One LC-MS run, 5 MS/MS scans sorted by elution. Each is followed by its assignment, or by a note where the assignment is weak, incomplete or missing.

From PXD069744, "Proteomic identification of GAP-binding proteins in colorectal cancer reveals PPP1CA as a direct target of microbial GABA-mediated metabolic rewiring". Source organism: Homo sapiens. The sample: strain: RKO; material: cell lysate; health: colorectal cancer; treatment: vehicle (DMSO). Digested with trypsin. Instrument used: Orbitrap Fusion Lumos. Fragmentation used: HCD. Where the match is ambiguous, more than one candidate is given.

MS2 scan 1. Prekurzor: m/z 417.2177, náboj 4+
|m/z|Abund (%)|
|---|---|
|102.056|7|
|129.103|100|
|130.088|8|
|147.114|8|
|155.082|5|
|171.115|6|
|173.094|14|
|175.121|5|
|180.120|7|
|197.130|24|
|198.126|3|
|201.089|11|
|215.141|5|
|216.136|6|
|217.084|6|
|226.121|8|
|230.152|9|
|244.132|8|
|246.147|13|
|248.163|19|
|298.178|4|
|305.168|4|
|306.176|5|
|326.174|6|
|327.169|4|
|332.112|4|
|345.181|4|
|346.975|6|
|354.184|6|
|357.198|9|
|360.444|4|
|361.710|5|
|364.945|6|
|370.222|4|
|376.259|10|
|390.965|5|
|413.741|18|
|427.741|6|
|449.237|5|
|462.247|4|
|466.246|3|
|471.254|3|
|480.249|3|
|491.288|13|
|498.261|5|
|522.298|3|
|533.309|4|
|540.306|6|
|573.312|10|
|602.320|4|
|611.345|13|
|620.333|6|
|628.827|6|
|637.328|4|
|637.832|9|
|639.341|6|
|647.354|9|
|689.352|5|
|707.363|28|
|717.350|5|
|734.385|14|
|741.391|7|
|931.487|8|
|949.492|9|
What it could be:
  SKAELM(cam)EISEDKTK (0.60)
  SKAE(cam)LMEISEDKTK (0.05)
  (cam)-SKAELMEISEDKTK (0.05)
Annotation, assuming the first: 102.056 (immonium E), 129.103 (y(1)-18), 130.088 (y(1)-17), 147.114 (y(1)), 180.120 (y(3)-17^2), 198.126 (b(2)-18), 216.136 (b(2)), 230.152 (y(2)-18), 246.147 (y(4)^2), 248.163 (y(2)), 332.112 (internal-SED), 345.181 (y(6)-18^2), 354.184 (y(6)^2), 376.259 (y(3)), 466.246 (y(8)-18^2), 480.249 (b(8)^2), 491.288 (y(4)), 602.320 (y(5)-18), 620.333 (y(5)), 689.352 (y(6)-18), 707.363 (y(6)), 717.350 (y(12)-17^2), 931.487 (y(8)-18), 949.492 (y(8))

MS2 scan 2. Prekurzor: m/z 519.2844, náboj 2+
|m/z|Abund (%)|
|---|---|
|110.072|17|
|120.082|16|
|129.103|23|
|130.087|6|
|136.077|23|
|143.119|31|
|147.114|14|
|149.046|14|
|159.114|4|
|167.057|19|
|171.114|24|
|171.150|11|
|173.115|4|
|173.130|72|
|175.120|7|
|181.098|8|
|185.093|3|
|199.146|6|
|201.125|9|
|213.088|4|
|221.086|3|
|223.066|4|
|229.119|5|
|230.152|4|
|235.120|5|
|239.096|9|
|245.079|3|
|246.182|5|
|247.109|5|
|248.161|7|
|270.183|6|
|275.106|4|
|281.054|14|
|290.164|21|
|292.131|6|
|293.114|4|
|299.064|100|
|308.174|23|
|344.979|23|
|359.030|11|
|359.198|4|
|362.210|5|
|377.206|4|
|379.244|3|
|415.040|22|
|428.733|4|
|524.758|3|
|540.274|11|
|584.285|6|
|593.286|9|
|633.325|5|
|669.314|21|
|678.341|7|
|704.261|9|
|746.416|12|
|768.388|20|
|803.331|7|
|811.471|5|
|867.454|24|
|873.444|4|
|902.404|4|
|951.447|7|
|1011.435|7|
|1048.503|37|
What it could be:
  AVVVEYETK (0.99)
Bonds covered: 7 of 8
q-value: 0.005
Annotation: 129.103 (y(1)-18), 130.087 (y(1)-17), 136.077 (immonium Y), 143.119 (a(2)), 147.114 (y(1)), 171.114 (b(2)), 230.152 (y(2)-18), 248.161 (y(2)), 270.183 (b(3)), 359.198 (y(3)-18), 377.206 (y(3)), 540.274 (y(4)), 669.314 (y(5)), 768.388 (y(6)), 867.454 (y(7)), 873.444 (b(8)-18)

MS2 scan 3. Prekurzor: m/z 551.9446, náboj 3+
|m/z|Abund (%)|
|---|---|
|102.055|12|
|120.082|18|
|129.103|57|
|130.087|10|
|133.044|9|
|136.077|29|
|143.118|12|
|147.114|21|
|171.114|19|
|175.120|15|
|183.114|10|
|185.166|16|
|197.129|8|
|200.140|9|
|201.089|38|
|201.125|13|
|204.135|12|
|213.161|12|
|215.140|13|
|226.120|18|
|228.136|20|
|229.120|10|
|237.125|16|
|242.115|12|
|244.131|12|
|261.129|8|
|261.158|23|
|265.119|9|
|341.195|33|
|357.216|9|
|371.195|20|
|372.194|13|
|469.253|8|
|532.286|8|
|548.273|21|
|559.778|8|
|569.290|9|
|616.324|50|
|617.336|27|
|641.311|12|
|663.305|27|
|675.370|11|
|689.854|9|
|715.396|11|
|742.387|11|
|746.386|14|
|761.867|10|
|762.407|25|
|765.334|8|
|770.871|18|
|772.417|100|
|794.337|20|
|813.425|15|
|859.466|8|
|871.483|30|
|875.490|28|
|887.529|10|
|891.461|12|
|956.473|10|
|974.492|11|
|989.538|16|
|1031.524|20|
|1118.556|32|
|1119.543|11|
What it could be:
  LGTTYSC(cam)VGVFQHGK (0.99)
Bonds covered: 13 of 14
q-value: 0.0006
Annotation: 120.082 (immonium F), 129.103 (y(1)-18), 130.087 (y(1)-17), 133.044 (immonium C(cam)), 136.077 (immonium Y), 143.118 (a(2)), 147.114 (y(1)), 171.114 (b(2)), 204.135 (y(2)), 237.125 (internal-TY-28), 265.119 (internal-TY), 341.195 (y(3)), 469.253 (y(4)), 559.778 (y(10)^2), 616.324 (y(5)), 641.311 (y(11)^2), 715.396 (y(6)), 761.867 (y(14)-18^2), 765.334 (b(7)-18), 770.871 (y(14)^2), 772.417 (y(7)), 871.483 (y(8)), 1031.524 (y(9)), 1118.556 (y(10))

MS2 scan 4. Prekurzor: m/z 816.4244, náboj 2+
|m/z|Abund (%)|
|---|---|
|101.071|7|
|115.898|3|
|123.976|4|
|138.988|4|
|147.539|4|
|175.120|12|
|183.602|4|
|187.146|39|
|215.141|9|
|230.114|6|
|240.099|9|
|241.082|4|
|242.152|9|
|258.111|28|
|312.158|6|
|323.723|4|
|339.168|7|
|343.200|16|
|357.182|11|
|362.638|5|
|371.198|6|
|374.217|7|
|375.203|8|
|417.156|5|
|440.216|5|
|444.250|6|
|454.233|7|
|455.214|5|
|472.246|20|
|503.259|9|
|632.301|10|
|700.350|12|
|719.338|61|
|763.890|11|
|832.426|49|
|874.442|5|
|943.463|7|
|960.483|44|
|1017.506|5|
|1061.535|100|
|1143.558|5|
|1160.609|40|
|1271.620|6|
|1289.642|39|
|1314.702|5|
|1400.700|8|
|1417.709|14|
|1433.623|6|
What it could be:
  TLQEVTQLSQ(deam)EAQR (0.90)
  TLQEVTQLSQEAQ(deam)R (0.10)
Bonds covered: 11 of 13
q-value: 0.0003
Annotation, assuming the first: 101.071 (immonium Q), 175.120 (y(1)), 187.146 (a(2)), 215.141 (b(2)), 230.114 (internal-TQ), 240.099 (internal-QE-18), 242.152 (internal-LQ), 258.111 (internal-QE), 339.168 (internal-QEV-18), 343.200 (b(3)), 357.182 (internal-QEV), 371.198 (internal-LQE), 374.217 (y(3)), 444.250 (a(4)), 454.233 (b(4)-18), 455.214 (b(4)-17), 472.246 (b(4)), 503.259 (y(4)), 632.301 (y(5)), 700.350 (y(12)-18^2), 719.338 (y(6)), 832.426 (y(7)), 943.463 (y(8)-17), 960.483 (y(8)), 1061.535 (y(9)), 1143.558 (y(10)-17), 1160.609 (y(10)), 1271.620 (y(11)-18), 1289.642 (y(11)), 1400.700 (y(12)-17), 1417.709 (y(12))

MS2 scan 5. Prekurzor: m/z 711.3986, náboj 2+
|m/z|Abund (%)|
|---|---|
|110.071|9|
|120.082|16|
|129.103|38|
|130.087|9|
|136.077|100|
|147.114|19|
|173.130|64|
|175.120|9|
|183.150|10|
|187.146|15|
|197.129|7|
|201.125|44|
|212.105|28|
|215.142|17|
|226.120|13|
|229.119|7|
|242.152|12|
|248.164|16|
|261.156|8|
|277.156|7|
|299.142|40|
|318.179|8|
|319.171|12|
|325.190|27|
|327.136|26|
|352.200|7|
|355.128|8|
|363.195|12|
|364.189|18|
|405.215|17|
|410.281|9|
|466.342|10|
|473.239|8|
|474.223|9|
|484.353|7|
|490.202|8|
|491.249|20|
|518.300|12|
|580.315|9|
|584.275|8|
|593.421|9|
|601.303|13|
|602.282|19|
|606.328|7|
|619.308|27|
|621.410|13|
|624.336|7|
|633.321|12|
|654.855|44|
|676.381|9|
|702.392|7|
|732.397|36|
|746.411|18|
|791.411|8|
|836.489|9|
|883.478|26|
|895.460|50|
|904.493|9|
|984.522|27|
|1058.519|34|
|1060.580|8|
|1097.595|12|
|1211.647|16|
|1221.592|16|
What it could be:
  LPNLTHLN(deam)LSGNK (0.99)
Bonds covered: 12 of 12
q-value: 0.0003
Annotation: 110.071 (immonium H), 129.103 (y(1)-18), 130.087 (y(1)-17), 147.114 (y(1)), 183.150 (a(2)), 261.156 (y(2)), 318.179 (y(3)), 325.190 (b(3)), 352.200 (internal-LTH), 405.215 (y(4)), 518.300 (y(5)), 606.328 (y(11)^2), 633.321 (y(6)), 654.855 (y(12)^2), 676.381 (b(6)), 702.392 (precursor-18^2), 746.411 (y(7)), 883.478 (y(8)), 904.493 (b(8)), 984.522 (y(9)), 1097.595 (y(10)), 1211.647 (y(11))